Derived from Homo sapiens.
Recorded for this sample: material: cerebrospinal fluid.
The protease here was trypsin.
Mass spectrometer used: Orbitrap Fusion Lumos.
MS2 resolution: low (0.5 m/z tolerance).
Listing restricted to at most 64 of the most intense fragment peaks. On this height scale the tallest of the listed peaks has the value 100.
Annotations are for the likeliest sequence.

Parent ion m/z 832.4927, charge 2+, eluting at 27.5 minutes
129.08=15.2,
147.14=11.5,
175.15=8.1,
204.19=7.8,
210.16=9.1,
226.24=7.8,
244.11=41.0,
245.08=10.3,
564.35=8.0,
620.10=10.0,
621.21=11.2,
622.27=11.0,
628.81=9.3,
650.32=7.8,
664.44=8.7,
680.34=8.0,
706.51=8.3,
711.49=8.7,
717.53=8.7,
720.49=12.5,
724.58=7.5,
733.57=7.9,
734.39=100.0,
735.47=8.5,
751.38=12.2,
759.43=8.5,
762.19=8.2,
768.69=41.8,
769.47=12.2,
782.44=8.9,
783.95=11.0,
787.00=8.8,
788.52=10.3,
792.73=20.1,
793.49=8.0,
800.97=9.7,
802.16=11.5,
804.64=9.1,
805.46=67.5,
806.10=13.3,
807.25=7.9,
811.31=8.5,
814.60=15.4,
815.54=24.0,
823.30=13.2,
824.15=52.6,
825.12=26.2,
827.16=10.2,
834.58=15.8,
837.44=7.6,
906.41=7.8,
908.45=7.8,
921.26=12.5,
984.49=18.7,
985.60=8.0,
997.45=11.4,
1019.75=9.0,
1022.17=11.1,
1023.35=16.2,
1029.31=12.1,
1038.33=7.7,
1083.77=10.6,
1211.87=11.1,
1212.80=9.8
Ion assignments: 175.15 = y1, 226.24 = b2, 564.35 = b5-NH3, 650.32 = y5-NH3, 680.34 = b6, 724.58 = y6, 768.69 = y13(2+), 823.30 = precursor-H2O(2+), 837.44 = y7, 984.49 = y8, 985.60 = y8 iso1, 997.45 = b9, 1083.77 = y9, 1211.87 = y10, 1212.80 = y10 iso1
Putative peptide: KPNLQVFLGKHNLR
Confidence: near certain
PTMs: none
Molecular formula: C76H126N24O18
Calculated monoisotopic mass: 1662.9682 Da
Share of listed intensity explained: 19%
Bonds covered: 9 of 13
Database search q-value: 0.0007
Taxon: Homo sapiens